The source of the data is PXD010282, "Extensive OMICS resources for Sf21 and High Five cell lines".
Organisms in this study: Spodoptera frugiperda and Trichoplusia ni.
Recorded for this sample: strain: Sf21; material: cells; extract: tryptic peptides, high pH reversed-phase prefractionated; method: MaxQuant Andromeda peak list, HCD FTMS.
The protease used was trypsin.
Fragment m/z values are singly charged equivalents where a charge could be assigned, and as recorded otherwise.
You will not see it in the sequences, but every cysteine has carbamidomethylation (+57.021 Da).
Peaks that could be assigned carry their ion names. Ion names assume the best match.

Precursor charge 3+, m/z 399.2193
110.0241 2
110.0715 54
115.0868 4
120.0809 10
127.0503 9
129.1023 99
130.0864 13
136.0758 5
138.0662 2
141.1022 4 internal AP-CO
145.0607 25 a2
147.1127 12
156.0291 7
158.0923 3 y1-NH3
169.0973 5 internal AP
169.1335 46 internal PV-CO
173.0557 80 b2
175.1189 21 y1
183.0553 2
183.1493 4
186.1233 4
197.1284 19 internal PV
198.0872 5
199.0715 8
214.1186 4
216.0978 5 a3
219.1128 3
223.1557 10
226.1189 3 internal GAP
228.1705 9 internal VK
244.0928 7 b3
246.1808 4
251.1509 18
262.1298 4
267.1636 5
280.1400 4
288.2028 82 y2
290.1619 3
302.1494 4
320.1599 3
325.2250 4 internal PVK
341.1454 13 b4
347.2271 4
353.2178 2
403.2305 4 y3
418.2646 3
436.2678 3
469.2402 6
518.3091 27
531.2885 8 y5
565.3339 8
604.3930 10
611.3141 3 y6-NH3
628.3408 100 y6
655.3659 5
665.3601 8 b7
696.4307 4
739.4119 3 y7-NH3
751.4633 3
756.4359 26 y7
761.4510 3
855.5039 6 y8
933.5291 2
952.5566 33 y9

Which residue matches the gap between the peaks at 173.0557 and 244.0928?
Here the gap is 71.0371, a match for alanine (A) with its residue mass of 71.0371.

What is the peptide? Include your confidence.
DGAPVKPGADIR (secure)

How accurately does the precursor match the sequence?
Calculated m/z: 399.2192; error: +0.3 ppm.

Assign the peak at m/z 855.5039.
Identity of m/z 855.5039: y8 - the last 8 residues (VKPGADIR), charge 1+.